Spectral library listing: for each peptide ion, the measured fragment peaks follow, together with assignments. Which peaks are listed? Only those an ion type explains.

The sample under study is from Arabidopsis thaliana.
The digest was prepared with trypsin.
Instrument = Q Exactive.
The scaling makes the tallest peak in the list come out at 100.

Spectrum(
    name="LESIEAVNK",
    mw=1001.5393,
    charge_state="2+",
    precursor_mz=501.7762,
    peaks=[(147.11, 8, "y1+"), (215.14, 52, "a2+"), (243.13, 22, "b2+"), (261.16, 25, "y2+"), (312.16, 9, "b3-H2O+"), (314.17, 5, "internal IEA"), (330.17, 11, "b3+"), (360.22, 20, "y3+"), (401.20, 14, "internal SIEA"), (431.26, 15, "y4+"), (493.27, 5, "parent-NH3++"), (560.30, 21, "y5+"), (673.39, 16, "y6+"), (760.42, 100, "y7+"), (871.45, 9, "y8-H2O+"), (889.46, 19, "y8+")]
)
Confidence in the match: 99%

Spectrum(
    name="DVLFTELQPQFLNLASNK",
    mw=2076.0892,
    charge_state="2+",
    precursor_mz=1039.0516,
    peaks=[(187.11, 8, "a2+"), (215.10, 11, "b2+"), (242.15, 3, "internal LQ"), (261.16, 4, "y2+"), (328.19, 20, "b3+"), (348.19, 7, "y3+"), (419.23, 6, "y4+"), (472.24, 3, "internal TELQ"), (475.25, 7, "b4+"), (532.31, 4, "y5+"), (558.29, 6, "b5-H2O+"), (576.30, 4, "b5+"), (646.35, 9, "y6+"), (687.34, 13, "b6-H2O+"), (705.35, 8, "b6+"), (713.40, 5, "internal PQFLNL"), (800.42, 4, "b7-H2O+"), (818.43, 9, "b7+"), (906.51, 6, "y8+"), (1114.59, 8, "y10-NH3+"), (1131.61, 100, "y10+"), (1242.65, 14, "y11-NH3+"), (1259.67, 16, "y11+"), (1372.76, 16, "y12+"), (1501.81, 10, "y13+"), (1602.84, 15, "y14+")]
)
Confidence in the match: 99%